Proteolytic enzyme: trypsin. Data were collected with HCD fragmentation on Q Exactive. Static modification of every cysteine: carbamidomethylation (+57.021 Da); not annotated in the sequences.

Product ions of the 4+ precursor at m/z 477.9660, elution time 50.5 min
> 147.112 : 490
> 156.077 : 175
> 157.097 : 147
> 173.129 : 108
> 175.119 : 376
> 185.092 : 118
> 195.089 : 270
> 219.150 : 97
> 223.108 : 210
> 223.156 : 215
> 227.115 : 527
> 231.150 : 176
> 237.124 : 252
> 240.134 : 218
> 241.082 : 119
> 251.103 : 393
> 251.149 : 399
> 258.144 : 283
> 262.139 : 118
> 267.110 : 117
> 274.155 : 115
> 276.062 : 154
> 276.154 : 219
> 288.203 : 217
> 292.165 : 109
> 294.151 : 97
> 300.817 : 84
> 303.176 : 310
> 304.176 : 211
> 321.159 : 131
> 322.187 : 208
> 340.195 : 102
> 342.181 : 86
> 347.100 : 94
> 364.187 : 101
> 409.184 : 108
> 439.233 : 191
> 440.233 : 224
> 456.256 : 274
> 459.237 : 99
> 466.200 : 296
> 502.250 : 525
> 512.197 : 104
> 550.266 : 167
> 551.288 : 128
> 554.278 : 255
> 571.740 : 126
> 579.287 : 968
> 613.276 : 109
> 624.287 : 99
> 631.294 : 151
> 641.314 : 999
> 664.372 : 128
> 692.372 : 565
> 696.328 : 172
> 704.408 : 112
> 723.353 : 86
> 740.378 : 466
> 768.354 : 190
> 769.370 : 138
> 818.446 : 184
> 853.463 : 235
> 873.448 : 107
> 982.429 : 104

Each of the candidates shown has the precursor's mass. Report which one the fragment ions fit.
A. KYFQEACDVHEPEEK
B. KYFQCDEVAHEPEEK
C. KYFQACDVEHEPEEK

Select A (KYFQEACDVHEPEEK). How many b and y ions does each candidate match? 10 for A, 7 for B and 7 for C.

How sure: 99%
Matched peaks: 147.112 y1; 258.144 y2-H2O; 274.155 b2-H2O; 276.154 y2; 292.165 b2; 347.100 internal-ACD; 439.233 b3; 502.250 y4; 550.266 b4-NH3; 571.740 y9^2+; 613.276 y5-H2O; 631.294 y5; 696.328 b5; 768.354 y6; 982.429 y8
Probable second peptide in the scan: HGVDGILVSNHGAR (3+, m/z 477.92): 175.119 y1; 195.089 b2; 303.176 y3; 409.184 b4; 440.233 y4; 466.200 b5; 554.278 y5; 579.287 b6; 641.314 y6; 692.372 b7; 740.378 y7; 853.463 y8